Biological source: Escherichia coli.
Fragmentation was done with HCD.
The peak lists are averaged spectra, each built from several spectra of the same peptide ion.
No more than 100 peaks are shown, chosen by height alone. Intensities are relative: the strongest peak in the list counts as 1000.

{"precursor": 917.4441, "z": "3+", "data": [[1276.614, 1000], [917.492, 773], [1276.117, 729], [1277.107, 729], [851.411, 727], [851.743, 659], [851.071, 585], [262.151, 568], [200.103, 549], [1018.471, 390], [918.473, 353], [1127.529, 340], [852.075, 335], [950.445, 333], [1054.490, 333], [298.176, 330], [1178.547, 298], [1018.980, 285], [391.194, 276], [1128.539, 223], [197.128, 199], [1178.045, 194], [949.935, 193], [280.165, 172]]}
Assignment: AQPVTFAHWC(+57.02)LAYVEMLARDESR
Estimated probability: 0.90
Mods: carbamidomethylation on C10
Molecular formula: C122H184N34O35S2
Share of listed intensity explained: 84%
Cleavages seen: 7 of 22
Fragment assignments: 1276.614 [y21^2+ isotope], 1276.117 [y21^2+], 1277.107 [y21^2+ 2nd isotope], 851.411 [y21^3+ isotope], 851.743 [y21^3+ 2nd isotope], 851.071 [y21^3+], 262.151 [y2], 200.103 [b2], 1018.471 [y16^2+], 1127.529 [y18^2+], 852.075 [y21^3+ 3rd isotope], 950.445 [y15^2+ isotope], 298.176 [int PVT], 1178.547 [y19^2+ isotope], 1018.980 [y16^2+ isotope], 391.194 [y3], 197.128 [int PV], 1178.045 [y19^2+], 949.935 [y15^2+], 280.165 [int PVT-H2O]